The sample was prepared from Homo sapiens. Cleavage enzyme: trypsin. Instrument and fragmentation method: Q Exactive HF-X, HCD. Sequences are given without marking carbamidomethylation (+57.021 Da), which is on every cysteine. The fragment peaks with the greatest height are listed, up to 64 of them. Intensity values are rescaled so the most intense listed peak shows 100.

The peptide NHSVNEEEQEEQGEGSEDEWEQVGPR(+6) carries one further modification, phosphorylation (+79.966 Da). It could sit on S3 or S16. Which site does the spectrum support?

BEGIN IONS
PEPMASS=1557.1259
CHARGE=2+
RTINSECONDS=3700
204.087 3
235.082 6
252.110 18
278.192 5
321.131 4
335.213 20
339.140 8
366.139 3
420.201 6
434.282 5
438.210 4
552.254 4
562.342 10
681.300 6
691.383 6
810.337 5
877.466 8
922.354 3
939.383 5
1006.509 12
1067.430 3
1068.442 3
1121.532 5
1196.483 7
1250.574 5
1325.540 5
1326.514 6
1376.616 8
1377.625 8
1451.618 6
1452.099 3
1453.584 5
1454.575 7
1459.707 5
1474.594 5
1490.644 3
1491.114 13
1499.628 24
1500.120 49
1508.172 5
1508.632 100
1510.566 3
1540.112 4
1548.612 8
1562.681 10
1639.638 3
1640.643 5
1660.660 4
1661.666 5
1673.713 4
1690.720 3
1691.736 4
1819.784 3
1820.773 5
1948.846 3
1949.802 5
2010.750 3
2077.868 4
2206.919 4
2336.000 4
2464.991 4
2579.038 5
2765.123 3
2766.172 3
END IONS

Localization to S16 is in line with b_3 at 339.140, b_6 at 681.300 and b_10 at 1196.483; localization to S3 is not. Site assignment: S16 (NHSVNEEEQEEQGEGS(ph)EDEWEQVGPR(+6)).

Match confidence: almost certain, 99%
Annotated peaks: 235.082 (b_2-NH3); 252.110 (b_2); 278.192 (y_2); 321.131 (b_3-H2O); 335.213 (y_3); 339.140 (b_3); 420.201 (b_4-H2O); 434.282 (y_4); 438.210 (b_4); 552.254 (b_5); 562.342 (y_5); 681.300 (b_6); 691.383 (y_6); 810.337 (b_7); 877.466 (y_7); 922.354 (b_8-NH3); 939.383 (b_8); 1006.509 (y_8); 1067.430 (b_9); 1068.442 (b_9 M+1); 1121.532 (y_9); 1196.483 (b_10); 1250.574 (y_10); 1376.616 (y_12-H3PO4); 1377.625 (y_12-H3PO4 M+1); 1453.584 (b_12); 1474.594 (y_12); 1548.612 (p-NH3 2+); 1562.681 (y_14-H3PO4); 1639.638 (b_14); 1640.643 (b_14 M+1); 1660.660 (y_14); 1661.666 (y_14 M+1); 1819.784 (y_16-H3PO4); 1820.773 (y_16-H3PO4 M+1); 1948.846 (y_17-H3PO4)